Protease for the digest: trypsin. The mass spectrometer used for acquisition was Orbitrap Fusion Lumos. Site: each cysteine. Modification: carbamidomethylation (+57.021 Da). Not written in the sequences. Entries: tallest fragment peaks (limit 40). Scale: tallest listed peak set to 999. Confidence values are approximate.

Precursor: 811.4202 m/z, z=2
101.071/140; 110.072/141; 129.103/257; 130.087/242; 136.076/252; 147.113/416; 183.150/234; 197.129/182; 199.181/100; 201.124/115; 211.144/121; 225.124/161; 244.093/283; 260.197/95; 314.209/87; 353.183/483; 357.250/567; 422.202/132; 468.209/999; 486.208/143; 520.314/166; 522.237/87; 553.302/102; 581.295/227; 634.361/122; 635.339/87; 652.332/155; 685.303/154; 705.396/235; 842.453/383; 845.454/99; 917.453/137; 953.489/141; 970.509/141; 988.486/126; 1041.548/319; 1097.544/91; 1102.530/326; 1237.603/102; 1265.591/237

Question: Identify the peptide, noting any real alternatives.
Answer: [Gln->pyro-Glu]-QLQDLAQHANYPIK [confident, 99%]

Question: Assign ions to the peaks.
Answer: {"imm(Q)": 101.071, "imm(H)": 110.072, "y1-H2O": 129.103, "y1-NH3": 130.087, "imm(Y)": 136.076, "y1": 147.113, "internal-PI-CO": 183.150, "a2": 197.129, "internal-PI": 211.144, "b2": 225.124, "internal-QD": 244.093, "y2": 260.197, "b3": 353.183, "y3": 357.250, "b4": 468.209, "internal-HANY": 486.208, "y4": 520.314, "a5": 553.302, "b5": 581.295, "y5": 634.361, "y11++": 635.339, "b6": 652.332, "y6": 705.396, "y7": 842.453, "b8": 917.453, "y8-NH3": 953.489, "y8": 970.509, "b9": 988.486, "y9": 1041.548, "b10": 1102.530, "a11": 1237.603, "b11": 1265.591}